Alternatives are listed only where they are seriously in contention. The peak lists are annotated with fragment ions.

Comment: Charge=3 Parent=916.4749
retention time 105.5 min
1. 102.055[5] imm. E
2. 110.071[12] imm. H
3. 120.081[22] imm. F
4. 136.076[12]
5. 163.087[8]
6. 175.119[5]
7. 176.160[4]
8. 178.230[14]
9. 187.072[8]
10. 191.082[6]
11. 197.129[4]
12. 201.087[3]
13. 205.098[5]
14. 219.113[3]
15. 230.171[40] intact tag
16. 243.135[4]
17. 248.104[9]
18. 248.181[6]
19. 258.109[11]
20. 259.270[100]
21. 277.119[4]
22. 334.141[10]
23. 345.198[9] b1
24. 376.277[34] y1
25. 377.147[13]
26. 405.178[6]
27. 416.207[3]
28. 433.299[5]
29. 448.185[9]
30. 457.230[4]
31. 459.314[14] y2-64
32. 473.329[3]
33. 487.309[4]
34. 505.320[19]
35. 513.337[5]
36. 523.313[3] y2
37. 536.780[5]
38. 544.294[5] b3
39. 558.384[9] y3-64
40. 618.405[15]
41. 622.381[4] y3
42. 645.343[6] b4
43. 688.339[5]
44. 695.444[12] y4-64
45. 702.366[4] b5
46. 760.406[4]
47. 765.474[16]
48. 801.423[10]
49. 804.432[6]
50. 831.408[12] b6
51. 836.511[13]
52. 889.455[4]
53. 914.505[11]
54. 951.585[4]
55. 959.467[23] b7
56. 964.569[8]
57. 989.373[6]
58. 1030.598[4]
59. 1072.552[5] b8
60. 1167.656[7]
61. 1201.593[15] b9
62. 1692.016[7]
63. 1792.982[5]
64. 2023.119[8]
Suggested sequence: [+229.1629]-DAQTGEQIEVALDEFIHVM[+15.9949]K[+229.1629] [0.90]
Modified residues: a TMT 6/10/11-plex tag on the N-terminus, oxidation on M19 and a TMT 6/10/11-plex tag on K20; Molecular formula: C115[13C]8H197N27[15N]2O39S; Theoretical neutral mass: 2746.4253 Da; Precursor error: -8.2 ppm; Explained intensity: 35%; Cleavages seen: 11 of 19; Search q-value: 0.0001; From protein: Histidine--tRNA ligase (hisS, O32039); Residues the ladder does not order: A2-Q3, V10-H17

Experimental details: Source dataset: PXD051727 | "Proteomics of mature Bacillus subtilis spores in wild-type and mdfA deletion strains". Sample origin: Bacillus subtilis PY79. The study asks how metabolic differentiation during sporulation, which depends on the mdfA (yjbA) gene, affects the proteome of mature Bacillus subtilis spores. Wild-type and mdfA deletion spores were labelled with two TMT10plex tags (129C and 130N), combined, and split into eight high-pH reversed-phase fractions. Sample details: strain: PY79; material: mature spores; extract: high pH reversed-phase peptide fraction; fraction: 3. The sample was digested using trypsin. Note that the instrument was Orbitrap Fusion.